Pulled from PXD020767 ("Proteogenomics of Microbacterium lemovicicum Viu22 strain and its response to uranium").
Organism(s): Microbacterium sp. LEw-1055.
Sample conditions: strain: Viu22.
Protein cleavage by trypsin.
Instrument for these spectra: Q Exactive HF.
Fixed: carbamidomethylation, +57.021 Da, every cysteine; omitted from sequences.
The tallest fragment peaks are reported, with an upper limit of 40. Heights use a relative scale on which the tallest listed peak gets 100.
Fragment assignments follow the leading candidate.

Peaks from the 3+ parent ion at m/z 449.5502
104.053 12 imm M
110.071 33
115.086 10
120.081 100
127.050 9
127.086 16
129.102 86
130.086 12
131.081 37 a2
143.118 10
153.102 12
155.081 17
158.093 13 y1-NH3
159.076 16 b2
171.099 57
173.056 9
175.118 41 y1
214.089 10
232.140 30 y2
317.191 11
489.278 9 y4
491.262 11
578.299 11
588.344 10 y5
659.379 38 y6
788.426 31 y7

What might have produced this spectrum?
TGDGPMEAVKEGR (confident)

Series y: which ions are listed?
y1, y2, y4, y5, y6 and y7.